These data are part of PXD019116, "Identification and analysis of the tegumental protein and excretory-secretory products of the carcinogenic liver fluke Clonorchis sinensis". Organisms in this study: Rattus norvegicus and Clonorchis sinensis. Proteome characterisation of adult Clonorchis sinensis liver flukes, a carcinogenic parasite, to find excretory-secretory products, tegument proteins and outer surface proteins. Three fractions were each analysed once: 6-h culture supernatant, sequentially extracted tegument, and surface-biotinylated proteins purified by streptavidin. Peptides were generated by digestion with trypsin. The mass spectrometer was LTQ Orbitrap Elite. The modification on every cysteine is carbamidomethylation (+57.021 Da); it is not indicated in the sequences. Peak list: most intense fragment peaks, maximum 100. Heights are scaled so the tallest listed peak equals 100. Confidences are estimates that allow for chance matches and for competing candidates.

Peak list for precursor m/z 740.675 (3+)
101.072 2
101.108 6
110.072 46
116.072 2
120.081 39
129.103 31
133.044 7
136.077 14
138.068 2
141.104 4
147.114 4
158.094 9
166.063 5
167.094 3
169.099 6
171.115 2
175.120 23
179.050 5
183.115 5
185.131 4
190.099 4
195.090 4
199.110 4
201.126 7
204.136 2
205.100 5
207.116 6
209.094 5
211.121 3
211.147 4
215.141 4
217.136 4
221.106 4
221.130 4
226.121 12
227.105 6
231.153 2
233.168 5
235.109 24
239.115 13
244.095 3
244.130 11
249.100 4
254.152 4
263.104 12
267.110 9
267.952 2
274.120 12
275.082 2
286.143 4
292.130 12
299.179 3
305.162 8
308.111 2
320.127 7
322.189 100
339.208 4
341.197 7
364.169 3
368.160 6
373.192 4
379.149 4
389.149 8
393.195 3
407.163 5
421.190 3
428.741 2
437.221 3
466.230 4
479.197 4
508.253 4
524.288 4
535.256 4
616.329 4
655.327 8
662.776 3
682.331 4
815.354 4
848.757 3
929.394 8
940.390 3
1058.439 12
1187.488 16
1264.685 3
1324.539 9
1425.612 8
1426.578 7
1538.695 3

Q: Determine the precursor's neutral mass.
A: 2219.003 Da; that is (m/z − 1.00728) times 3.

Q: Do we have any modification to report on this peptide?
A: No, none to report.

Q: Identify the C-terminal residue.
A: The residue is arginine (R).

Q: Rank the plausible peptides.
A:
1. KDFGSFITHEENCFADFR (0.99)

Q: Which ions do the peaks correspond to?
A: 322.189 -> y2, 110.072 -> immonium H, 120.081 -> immonium F, 235.109 -> internal SF, 175.120 -> y1, 1187.488 -> y9, 239.115 -> internal TH, 263.104 -> internal DF, 1058.439 -> y8, 226.121 -> b2-H2O, 274.120 -> internal FGS-H2O, 292.130 -> internal FGS, 244.130 -> b2, 158.094 -> y1-NH3, 267.110 -> internal HE, 1324.539 -> y10, 929.394 -> y7, 1425.612 -> y11, 305.162 -> y2-NH3, 655.327 -> y5, 133.044 -> immonium C(cam), 320.127 -> internal DFG, 368.160 -> internal THE, 207.116 -> internal SF-CO, 227.105 -> b2-NH3, 101.108 -> a1, 205.100 -> internal FG, 508.253 -> y4, 815.354 -> y6, 249.100 -> internal HE-H2O, 221.106 -> internal TH-H2O, 379.149 -> internal CFA, 682.331 -> b6, 373.192 -> b3-H2O, 215.141 -> internal IT, 535.256 -> b5, 662.776 -> y10²⁺, 211.121 -> internal TH-CO, 1538.695 -> y12, 244.095 -> internal EN, 437.221 -> y3, 275.082 -> internal NC, 308.111 -> internal CF

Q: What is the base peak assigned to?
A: The ion y2 accounts for m/z 322.189: the last 2 residues (FR), charge 1+.

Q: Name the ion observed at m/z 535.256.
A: That's b5 at m/z 535.256, in other words the first 5 residues (KDFGS), charge 1+.